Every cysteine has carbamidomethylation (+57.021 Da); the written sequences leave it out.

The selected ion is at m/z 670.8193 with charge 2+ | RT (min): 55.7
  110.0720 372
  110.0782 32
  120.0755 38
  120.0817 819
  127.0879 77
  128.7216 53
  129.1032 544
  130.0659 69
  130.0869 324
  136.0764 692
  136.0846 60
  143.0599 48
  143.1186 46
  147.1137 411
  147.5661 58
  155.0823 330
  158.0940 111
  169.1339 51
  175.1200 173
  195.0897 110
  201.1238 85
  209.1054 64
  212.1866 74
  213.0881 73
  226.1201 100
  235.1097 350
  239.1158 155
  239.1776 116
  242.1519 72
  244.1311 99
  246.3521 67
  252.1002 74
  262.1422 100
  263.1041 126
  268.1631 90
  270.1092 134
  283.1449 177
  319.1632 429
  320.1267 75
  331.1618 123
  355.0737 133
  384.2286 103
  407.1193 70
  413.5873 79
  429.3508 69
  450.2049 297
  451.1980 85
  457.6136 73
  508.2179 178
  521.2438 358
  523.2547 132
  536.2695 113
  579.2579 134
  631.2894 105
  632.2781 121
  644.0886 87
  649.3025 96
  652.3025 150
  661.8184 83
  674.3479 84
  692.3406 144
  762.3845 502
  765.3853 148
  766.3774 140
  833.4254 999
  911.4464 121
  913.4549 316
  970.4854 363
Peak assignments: 147.1137: y1+; 262.1422: y2+; 319.1632: y3+; 450.2049: y4+; 521.2438: y5+; 649.3025: y6+; 762.3845: y7+; 833.4254: y8+; 970.4854: y9+; 536.2695: y10++; 155.0823: b2+; 270.1092: b3+; 508.2179: b5+; 579.2579: b6+; 692.3406: b7+; 129.1032: y1-H2O+; 130.0869: y1-NH3+; 244.1311: y2-H2O+; 631.2894: y6-H2O+; 632.2781: y6-NH3+; 252.1002: b3-H2O+; 127.0879: a2+; 661.8184: precursor-H2O++; 209.1054: internal HA; 213.0881: internal PD; 239.1158: internal TH; 242.1519: internal IQ; 384.2286: internal AIQA; 451.1980: internal PDTH; 110.0720: imm. H
Matches:
1. GPDTHAIQAMGDK (99%)
PTMs: none
Theoretical neutral mass: 1339.6190 Da
Error: +3.7 ppm
Share of listed intensity explained: 56%
Bonds covered: 11 of 12
Protein: Propionyl-CoA carboxylase alpha chain, mitochondrial (PCCA, P05165)
Protein positions: 165-177
Neutral mass: 1339.624 Da

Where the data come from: Species sampled: Homo sapiens. The peptide ions were fragmented by HCD.